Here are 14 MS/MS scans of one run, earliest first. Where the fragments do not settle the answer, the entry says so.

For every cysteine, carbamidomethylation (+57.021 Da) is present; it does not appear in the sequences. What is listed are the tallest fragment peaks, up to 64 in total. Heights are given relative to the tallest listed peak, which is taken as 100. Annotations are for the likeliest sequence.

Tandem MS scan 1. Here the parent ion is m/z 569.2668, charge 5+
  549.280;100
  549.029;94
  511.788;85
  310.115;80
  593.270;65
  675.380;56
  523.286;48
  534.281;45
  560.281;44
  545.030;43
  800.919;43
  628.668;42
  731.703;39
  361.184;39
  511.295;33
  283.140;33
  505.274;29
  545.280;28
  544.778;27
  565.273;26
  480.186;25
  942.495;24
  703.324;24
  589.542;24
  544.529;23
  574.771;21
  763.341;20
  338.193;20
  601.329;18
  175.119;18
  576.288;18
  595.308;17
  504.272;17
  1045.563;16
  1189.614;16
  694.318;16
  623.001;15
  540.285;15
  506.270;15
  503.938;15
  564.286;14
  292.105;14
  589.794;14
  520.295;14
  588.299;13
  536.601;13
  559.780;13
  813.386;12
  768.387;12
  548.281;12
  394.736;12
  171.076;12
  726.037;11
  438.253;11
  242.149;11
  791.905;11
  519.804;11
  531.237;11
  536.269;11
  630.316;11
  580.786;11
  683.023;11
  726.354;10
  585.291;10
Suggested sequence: no reliable match

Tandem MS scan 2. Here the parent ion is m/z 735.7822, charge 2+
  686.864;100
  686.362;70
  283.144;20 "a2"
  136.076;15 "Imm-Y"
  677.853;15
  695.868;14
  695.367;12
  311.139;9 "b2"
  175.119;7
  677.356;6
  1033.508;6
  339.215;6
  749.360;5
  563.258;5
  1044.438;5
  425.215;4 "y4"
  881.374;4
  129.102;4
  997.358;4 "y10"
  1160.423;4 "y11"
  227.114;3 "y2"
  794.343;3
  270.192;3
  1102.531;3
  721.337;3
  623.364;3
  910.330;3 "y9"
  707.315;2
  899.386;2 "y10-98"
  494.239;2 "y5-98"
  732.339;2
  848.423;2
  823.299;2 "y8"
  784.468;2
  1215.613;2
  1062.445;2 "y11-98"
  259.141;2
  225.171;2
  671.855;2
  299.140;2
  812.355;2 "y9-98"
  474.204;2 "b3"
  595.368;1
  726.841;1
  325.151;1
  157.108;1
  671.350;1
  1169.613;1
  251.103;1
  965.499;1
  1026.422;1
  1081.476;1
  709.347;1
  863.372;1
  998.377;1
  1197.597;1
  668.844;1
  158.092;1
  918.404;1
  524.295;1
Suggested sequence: FYYSSGSSS(ph)PTHA (confidence 0.80) or FYYSSGSS(ph)SPTHA (confidence 0.10) or FYYSSGS(ph)SSPTHA (confidence 0.05)

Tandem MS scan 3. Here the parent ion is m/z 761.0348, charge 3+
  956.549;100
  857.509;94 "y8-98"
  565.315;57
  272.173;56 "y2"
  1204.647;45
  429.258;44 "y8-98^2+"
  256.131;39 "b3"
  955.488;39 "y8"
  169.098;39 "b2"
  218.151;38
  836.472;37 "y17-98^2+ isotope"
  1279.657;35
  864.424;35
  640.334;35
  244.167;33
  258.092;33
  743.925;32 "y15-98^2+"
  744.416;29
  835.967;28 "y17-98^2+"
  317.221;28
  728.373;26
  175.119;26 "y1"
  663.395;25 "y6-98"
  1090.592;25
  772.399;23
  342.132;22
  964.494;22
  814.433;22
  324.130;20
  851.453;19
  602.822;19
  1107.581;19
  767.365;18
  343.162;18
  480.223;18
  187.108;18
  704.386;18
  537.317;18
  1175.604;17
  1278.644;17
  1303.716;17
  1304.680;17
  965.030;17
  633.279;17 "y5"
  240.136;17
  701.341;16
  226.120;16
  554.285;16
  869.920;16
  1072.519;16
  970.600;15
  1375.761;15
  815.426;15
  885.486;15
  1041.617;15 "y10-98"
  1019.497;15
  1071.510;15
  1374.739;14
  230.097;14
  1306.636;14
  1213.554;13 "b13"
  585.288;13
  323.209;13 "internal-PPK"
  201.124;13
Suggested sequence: PASPCPSPGPGHALPPKPPS(ph)PR (confidence 0.99)
Modified residues: phosphorylation on S20
Explained intensity: 31%
Stretches of unproven order: P1-A2, P4-A13, P15-K17, P18-S20

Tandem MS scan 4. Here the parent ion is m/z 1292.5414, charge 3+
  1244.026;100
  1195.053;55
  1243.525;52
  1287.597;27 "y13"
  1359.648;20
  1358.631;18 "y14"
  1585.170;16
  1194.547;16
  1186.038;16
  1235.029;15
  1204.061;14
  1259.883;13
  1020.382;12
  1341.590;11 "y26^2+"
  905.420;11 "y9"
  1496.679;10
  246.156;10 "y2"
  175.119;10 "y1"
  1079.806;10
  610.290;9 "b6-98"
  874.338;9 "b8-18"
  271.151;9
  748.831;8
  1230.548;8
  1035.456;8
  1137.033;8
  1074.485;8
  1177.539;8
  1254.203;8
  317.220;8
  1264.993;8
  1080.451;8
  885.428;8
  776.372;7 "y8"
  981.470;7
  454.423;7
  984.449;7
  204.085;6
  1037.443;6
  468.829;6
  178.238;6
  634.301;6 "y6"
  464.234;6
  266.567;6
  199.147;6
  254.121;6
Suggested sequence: DAKPES(ph)PSEGN(deam)GVNSSENQNQEHAGPVEEAAGAMEAR via the M+1 peak (confidence 0.75)

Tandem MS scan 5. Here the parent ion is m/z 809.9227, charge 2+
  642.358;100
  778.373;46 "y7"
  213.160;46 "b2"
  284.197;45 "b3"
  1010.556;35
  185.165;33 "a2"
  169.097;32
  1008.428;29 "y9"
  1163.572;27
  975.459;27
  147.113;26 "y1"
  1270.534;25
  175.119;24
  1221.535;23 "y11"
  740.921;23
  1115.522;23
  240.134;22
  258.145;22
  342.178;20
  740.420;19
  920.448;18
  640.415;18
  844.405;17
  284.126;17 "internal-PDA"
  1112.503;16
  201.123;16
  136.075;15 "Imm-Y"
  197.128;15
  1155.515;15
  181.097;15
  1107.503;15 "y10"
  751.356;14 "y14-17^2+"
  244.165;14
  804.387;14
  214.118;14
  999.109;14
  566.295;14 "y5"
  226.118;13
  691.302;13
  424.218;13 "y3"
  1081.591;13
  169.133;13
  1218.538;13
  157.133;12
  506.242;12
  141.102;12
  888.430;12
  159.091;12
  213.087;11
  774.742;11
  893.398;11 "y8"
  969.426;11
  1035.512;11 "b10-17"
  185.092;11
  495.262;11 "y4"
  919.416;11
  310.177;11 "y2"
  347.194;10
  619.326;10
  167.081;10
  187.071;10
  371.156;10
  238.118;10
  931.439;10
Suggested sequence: VIAINVN(deam)DPDAANYK via the M+1 peak (confidence 0.90)
Modified residues: deamidation on N7
Explained intensity: 31%
Stretches of unproven order: V1-I2, P9-D10

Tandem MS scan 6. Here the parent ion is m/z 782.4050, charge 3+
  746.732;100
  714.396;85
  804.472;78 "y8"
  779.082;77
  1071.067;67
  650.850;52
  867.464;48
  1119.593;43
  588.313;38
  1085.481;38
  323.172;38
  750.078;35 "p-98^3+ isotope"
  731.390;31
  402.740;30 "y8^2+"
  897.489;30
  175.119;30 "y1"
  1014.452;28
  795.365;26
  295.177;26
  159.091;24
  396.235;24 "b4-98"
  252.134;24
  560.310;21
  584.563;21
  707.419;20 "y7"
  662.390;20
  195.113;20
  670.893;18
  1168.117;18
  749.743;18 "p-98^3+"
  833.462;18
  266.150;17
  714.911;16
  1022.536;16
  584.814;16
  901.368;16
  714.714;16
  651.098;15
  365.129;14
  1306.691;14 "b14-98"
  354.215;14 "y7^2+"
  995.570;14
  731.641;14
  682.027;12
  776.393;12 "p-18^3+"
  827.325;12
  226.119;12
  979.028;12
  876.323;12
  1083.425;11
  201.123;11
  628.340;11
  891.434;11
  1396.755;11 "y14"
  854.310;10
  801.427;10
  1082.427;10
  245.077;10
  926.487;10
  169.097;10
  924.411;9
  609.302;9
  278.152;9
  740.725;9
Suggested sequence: RLGS(ph)PATSVPGMGLHPPGPPLAR (confidence 0.70) or RLGSPATS(ph)VPGMGLHPPGPPLAR (confidence 0.10) or RLGSPAT(ph)SVPGMGLHPPGPPLAR (confidence 0.05)

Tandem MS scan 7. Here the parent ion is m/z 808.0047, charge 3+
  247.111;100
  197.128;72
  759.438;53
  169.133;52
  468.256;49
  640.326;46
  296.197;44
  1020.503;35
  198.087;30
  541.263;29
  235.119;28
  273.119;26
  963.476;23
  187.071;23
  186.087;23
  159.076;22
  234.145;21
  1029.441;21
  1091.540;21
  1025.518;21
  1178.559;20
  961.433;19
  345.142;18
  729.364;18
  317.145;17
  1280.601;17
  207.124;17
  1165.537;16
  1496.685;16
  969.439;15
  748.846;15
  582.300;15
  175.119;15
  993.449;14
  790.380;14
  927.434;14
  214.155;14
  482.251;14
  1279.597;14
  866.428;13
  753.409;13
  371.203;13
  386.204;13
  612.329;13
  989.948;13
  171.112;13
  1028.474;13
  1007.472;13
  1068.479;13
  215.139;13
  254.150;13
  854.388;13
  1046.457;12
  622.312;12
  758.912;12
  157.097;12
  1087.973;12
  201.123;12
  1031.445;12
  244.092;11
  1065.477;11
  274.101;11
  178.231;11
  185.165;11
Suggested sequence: not identified

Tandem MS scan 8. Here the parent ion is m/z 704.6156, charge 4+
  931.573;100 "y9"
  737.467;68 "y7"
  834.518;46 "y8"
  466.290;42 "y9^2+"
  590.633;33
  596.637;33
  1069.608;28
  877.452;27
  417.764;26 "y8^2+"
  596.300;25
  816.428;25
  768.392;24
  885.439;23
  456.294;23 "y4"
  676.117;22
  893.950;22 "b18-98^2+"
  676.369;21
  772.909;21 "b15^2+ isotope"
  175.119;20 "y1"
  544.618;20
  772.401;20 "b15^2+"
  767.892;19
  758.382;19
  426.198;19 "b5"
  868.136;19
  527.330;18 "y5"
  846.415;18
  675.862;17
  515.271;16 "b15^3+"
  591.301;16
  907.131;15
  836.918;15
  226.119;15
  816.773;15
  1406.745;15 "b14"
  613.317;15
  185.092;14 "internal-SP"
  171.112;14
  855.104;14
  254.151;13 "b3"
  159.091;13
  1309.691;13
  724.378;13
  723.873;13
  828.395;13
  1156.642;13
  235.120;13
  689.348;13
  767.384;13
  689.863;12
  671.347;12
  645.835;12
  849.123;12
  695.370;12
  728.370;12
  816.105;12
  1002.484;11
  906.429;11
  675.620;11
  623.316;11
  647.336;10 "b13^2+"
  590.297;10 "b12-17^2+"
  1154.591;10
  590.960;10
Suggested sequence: PGVGDVSRPFSPPIHSSS(ph)PPPIAPLAR (confidence 0.50) or PGVGDVSRPFSPPIHS(ph)SSPPPIAPLAR (confidence 0.30) or PGVGDVSRPFSPPIHSS(ph)SPPPIAPLAR (confidence 0.10)

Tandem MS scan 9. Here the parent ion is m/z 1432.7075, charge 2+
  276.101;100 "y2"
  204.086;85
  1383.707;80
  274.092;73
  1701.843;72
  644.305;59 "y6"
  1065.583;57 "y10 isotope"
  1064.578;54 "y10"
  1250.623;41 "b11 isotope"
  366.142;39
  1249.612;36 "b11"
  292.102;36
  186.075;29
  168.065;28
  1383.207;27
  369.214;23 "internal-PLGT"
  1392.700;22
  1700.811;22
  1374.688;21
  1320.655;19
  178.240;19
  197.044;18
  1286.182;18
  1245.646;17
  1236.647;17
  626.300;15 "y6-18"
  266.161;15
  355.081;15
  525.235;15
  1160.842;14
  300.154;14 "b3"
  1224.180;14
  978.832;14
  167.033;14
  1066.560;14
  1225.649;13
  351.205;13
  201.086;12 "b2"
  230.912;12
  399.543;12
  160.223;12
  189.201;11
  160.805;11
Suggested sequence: AEVSSSIYFHKPRES(ph)PPLLPLGTPC via the M+2 peak (confidence 0.85)
Modified residues: phosphorylation on S15
Explained intensity: 33%
Stretches of unproven order: A1-E2, S4-K11, P12-S15, P16-L19, P20-T23, P24-C25

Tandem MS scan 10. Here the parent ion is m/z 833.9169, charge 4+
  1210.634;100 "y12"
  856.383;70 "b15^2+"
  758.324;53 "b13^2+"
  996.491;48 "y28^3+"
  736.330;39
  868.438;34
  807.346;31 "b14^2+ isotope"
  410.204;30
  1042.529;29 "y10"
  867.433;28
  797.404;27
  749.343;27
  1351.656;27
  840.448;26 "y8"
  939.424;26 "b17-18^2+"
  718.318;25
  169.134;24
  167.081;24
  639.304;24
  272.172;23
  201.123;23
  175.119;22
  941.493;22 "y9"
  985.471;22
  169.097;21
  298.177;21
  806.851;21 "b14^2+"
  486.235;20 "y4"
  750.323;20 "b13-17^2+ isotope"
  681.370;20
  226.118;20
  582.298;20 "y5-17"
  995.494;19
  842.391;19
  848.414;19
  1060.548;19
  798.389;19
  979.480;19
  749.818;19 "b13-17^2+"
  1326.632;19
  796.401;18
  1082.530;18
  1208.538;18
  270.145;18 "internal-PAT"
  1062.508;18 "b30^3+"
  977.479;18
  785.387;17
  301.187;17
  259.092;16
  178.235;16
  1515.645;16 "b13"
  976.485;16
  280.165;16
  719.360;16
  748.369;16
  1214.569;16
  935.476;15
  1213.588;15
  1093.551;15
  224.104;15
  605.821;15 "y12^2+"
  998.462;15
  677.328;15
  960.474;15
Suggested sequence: ENTATHHSHQAWDPVPSLLPATTGALISHDK via the M+1 peak (confidence 0.90)
Modified residues: none
Explained intensity: 38%
Stretches of unproven order: E1-T3, A4-D13, P16-L19, P20-A21, G24-I27, S28-D30

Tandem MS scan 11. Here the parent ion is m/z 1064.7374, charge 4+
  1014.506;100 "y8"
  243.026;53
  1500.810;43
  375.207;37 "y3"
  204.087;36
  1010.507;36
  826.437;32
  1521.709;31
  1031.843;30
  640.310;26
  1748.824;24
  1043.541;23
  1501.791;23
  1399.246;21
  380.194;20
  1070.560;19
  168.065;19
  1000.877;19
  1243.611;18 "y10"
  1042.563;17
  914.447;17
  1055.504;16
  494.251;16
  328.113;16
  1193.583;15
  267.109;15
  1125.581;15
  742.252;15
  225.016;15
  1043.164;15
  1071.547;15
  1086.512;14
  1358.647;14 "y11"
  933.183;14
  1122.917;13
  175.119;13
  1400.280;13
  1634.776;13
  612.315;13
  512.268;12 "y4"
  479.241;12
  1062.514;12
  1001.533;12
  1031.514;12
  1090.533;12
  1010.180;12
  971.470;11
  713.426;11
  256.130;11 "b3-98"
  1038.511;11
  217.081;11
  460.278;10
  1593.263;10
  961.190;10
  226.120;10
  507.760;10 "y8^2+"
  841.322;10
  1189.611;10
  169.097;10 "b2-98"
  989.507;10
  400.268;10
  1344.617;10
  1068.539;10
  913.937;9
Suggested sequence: VS(ph)SEESEEIPPFHPLHPFPSLSENEDTQPELYHPMK via the M+2 peak (confidence 0.25) or VSSEES(ph)EEIPPFHPLHPFPSLSENEDTQPELYHPMK via the M+2 peak (confidence 0.10) or VSS(ph)EESEEIPPFHPLHPFPSLSENEDTQPELYHPMK via the M+2 peak (confidence 0.10)

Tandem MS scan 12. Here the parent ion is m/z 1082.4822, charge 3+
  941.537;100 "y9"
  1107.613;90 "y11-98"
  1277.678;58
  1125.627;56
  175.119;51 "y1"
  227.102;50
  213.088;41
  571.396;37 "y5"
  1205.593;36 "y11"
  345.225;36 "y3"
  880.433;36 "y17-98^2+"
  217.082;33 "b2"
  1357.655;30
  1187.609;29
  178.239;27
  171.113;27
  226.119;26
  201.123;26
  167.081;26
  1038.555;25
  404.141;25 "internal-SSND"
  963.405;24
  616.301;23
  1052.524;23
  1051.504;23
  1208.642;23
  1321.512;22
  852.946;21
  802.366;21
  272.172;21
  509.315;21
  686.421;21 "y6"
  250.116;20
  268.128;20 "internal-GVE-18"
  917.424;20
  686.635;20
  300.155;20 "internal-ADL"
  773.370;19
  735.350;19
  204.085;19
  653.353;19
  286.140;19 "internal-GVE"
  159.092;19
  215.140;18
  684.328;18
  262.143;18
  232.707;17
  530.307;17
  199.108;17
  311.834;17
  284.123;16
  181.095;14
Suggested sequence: DTSSNDINGGVEPTPSTVS(ph)TPS(ph)PSADLLGLR via the M+1 peak (confidence 0.25) or DTSSNDINGGVEPTPSTVST(ph)PS(ph)PSADLLGLR via the M+1 peak (confidence 0.20) or DTSSNDINGGVEPTPST(ph)VSTPS(ph)PSADLLGLR via the M+1 peak (confidence 0.20) or DTSSNDINGGVEPTPS(ph)TVSTPS(ph)PSADLLGLR via the M+1 peak (confidence 0.10)

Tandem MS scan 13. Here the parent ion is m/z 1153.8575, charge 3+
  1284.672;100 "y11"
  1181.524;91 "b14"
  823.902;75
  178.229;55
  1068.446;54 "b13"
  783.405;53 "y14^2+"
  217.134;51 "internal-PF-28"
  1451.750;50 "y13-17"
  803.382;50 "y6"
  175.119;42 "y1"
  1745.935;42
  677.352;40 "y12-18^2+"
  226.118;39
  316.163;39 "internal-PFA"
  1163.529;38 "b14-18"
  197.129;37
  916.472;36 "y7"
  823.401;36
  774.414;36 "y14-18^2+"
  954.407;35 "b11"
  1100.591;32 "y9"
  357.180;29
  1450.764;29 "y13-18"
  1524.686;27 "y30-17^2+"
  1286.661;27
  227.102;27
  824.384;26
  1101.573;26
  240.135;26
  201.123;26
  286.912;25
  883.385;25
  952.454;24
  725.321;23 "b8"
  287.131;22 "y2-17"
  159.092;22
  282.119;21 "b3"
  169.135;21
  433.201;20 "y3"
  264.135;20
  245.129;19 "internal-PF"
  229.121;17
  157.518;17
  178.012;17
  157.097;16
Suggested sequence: SGHLGSGEGGN(deam)GGLPFAACS(ph)PPSPSALIQELEER (confidence 0.90)
Modified residues: deamidation on N11 and phosphorylation on S20
Explained intensity: 57%
Stretches of unproven order: S1-H3, L4-E8, G9-N11, P15-S20, P21-S23, P24-S25, A26-L27, Q29-L31

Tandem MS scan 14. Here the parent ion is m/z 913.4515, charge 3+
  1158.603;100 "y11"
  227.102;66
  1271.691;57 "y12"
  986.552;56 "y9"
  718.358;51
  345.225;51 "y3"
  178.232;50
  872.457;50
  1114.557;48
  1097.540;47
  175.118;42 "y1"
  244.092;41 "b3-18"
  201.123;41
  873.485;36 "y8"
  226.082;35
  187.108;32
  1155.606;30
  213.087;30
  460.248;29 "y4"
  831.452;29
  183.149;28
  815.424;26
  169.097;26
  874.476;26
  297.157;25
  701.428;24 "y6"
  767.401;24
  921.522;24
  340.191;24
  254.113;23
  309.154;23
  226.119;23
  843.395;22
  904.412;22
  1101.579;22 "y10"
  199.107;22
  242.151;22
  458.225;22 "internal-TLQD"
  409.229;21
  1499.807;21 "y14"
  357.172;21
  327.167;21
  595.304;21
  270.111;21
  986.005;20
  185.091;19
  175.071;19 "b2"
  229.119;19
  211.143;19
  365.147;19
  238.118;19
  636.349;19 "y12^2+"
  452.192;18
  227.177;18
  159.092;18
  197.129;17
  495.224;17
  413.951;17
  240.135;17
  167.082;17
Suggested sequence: SSSS(ph)PELQTLQDILGDLGDKIDIGR via the M+1 peak (confidence 0.40) or SSSSPELQT(ph)LQDILGDLGDKIDIGR via the M+1 peak (confidence 0.25) or SSS(ph)SPELQTLQDILGDLGDKIDIGR via the M+1 peak (confidence 0.25)

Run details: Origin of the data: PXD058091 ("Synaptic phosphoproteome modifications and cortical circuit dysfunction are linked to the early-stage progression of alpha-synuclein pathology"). Biological source: Mus musculus. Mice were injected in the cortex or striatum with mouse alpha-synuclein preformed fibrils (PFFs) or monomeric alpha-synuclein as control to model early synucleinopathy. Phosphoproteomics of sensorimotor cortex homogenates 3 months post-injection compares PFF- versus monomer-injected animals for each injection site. Conditions of this sample: strain: C57; material: sensorimotor cortex homogenate; treatment: alpha-synuclein preformed fibrils; time: 3 months post-injection; extract: phosphopeptide enrichment (PolyMAC). Enzymatic digestion was performed using trypsin. Instrument = Orbitrap Fusion Lumos; fragmentation = HCD.